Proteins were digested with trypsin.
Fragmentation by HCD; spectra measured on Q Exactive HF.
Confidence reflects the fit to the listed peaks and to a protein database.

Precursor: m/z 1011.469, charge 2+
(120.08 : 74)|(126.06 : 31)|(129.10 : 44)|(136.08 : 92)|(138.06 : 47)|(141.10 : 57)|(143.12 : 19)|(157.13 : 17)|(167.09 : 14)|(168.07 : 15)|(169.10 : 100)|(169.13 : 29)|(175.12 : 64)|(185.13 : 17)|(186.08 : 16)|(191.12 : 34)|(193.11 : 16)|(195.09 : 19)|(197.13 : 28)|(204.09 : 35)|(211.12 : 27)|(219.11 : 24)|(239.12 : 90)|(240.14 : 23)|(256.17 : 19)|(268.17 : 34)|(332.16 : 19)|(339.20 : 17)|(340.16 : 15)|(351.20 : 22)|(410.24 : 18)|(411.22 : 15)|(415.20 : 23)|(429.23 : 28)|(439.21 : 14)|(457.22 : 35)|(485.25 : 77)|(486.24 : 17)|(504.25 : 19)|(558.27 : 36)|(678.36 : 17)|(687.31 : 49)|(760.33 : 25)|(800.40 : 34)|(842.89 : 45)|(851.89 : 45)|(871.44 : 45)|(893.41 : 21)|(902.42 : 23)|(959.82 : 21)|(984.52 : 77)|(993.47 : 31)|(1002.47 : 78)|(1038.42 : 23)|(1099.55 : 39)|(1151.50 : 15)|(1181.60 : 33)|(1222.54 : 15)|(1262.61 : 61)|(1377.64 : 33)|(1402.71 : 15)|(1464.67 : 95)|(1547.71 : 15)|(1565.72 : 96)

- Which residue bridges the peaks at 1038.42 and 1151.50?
  The residue mass of leucine or isoleucine (L/I) is 113.08, which matches the gap of 113.08.

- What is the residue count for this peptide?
  17 amino acid residues.

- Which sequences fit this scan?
  1. AFTHTSDYDLAISDYFR	near certain, 99%

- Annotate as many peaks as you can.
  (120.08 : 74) Imm-F|(126.06 : 31) unknown|(129.10 : 44) unknown|(136.08 : 92) Imm-Y|(138.06 : 47) unknown|(141.10 : 57) unknown|(143.12 : 19) unknown|(157.13 : 17) int(LA-CO)|(167.09 : 14) unknown|(168.07 : 15) unknown|(169.10 : 100) unknown|(169.13 : 29) unknown|(175.12 : 64) y1|(185.13 : 17) int(LA)|(186.08 : 16) unknown|(191.12 : 34) a2|(193.11 : 16) unknown|(195.09 : 19) unknown|(197.13 : 28) unknown|(204.09 : 35) unknown|(211.12 : 27) int(TH-CO)|(219.11 : 24) b2|(239.12 : 90) int(TH)|(240.14 : 23) unknown|(256.17 : 19) unknown|(268.17 : 34) unknown|(332.16 : 19) unknown|(339.20 : 17) unknown|(340.16 : 15) int(THT)|(351.20 : 22) unknown|(410.24 : 18) unknown|(411.22 : 15) unknown|(415.20 : 23) unknown|(429.23 : 28) a4|(439.21 : 14) b4-H2O|(457.22 : 35) b4|(485.25 : 77) y3|(486.24 : 17) unknown|(504.25 : 19) unknown|(558.27 : 36) b5|(678.36 : 17) unknown|(687.31 : 49) y5|(760.33 : 25) b7|(800.40 : 34) y6|(842.89 : 45) y14-H2O++|(851.89 : 45) y14++|(871.44 : 45) y7|(893.41 : 21) y15-H2O++|(902.42 : 23) y15++|(959.82 : 21) unknown|(984.52 : 77) y8|(993.47 : 31) unknown|(1002.47 : 78) precursor-H2O++|(1038.42 : 23) b9|(1099.55 : 39) y9|(1151.50 : 15) b10|(1181.60 : 33) unknown|(1222.54 : 15) b11|(1262.61 : 61) y10|(1377.64 : 33) y11|(1402.71 : 15) unknown|(1464.67 : 95) y12|(1547.71 : 15) y13-H2O|(1565.72 : 96) y13

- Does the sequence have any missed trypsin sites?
  None present.

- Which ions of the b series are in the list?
  b2, b4, b5, b7, b9, b10 and b11.

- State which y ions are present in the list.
  y1, y3, y5, y6, y7, y8, y9, y10, y11, y12, y13, y14 and y15.